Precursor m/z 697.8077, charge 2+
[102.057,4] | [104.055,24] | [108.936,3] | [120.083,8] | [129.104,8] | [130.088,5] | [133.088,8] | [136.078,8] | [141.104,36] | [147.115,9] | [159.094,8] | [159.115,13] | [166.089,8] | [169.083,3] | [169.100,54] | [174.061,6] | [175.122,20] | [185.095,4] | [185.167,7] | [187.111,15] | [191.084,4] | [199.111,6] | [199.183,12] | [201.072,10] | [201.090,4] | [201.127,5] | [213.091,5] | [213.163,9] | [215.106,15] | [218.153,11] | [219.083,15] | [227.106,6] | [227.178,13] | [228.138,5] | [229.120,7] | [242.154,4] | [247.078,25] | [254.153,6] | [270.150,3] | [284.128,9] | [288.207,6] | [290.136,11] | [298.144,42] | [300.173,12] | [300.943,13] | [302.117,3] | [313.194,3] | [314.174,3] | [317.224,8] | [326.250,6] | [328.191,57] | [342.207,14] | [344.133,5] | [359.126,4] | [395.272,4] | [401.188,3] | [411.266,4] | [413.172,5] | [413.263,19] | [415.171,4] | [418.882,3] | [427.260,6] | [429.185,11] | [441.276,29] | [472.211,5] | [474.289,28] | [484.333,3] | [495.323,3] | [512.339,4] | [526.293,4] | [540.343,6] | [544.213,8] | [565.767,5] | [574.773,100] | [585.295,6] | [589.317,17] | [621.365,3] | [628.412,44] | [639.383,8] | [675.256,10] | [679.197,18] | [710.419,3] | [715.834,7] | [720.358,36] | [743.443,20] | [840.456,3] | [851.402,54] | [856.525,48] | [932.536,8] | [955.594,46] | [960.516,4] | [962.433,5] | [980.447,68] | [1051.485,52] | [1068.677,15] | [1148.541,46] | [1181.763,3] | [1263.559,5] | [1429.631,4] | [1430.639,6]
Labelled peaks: y9^2+ = 574.773, y7 = 980.447, y6 = 851.402, y8 = 1051.485, y9 = 1148.541, internal-PAE = 298.144, y5 = 720.358, y3 = 474.289, b2 = 247.078, immonium M = 104.055, y1 = 175.122, y4 = 589.317, a2 = 219.083, internal-PAEM = 429.185, b6 = 675.256, internal-DPA = 284.128, immonium W = 159.094, b5 = 544.213, y2 = 288.207, y7-H2O = 962.433, b3 = 344.133, y10 = 1263.559, internal-DPAE = 413.172, y9-H2O^2+ = 565.767, b4 = 415.171, immonium E = 102.057
Likeliest peptide: MDPAEMMDWIR
Confidence: very high
Calculated mass: 1393.5829 Da
Error: +12.9 ppm
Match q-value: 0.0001
Neutral mass: 1393.601 Da
Residues the ladder does not order: none
Likely interfering peptide: VDLLVLDPTIVAK, 2+, precursor 698.43. Ions: y1 = 147.115, b2 = 215.106, y2 = 218.153, y3 = 317.224, b3 = 328.191, b4 = 441.276, b5 = 540.343, y6 = 628.412, y7 = 743.443, y8 = 856.525, y9 = 955.594, y10 = 1068.677, y11 = 1181.763

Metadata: Sample conditions: material: bacterial cells; medium: meat simulation medium; time: exponential growth phase. The enzyme used for digestion was trypsin. Acquired on Q Exactive HF-X with HCD.